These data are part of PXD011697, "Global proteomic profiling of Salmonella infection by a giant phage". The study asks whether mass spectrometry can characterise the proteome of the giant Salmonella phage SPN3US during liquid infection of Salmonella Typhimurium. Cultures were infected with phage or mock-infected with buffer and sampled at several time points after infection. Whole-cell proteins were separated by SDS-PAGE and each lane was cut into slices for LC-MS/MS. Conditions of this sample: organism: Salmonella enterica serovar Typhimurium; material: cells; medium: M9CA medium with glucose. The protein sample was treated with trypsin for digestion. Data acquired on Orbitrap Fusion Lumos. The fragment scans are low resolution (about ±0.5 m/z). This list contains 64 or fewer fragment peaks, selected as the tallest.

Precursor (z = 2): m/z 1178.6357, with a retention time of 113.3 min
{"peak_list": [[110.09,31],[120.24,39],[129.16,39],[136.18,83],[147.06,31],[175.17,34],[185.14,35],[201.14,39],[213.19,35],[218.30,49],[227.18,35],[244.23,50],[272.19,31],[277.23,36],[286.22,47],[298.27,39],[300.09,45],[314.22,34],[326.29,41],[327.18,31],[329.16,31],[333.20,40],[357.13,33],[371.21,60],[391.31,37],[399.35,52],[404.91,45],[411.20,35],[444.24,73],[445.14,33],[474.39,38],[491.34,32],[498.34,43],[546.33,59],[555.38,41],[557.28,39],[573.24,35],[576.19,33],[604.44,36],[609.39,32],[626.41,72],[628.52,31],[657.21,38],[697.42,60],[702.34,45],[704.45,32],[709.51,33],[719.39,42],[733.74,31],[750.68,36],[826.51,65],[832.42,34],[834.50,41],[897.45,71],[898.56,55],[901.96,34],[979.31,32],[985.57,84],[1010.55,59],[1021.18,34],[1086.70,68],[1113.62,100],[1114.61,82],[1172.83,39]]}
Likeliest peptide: (+26)-EGSVVGAAEALFLTPQTITGQIK
How sure: high
Modified residues: an acetaldehyde adduct on the N-terminus
Calculated mass: 2355.2686 Da
Explained intensity: 33%
Cleavages seen: 14 of 22
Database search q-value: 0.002
Neutral mass: 2355.257 Da
Assigned peaks:
y1 +K	147.06
y5	546.33
y9	985.57
y10 +T	1086.70
b2 +(+26)-EG	213.19
b3 +S	300.09
b4 +V	399.35
b5 +V	498.34
b6 +G	555.38
b7 +A	626.41
b8 +A	697.42
b9 +E	826.51
b10 +A	897.45
b11 +L	1010.55
y1-H2O	129.16
a2	185.14
a3	272.19
immonium F	120.24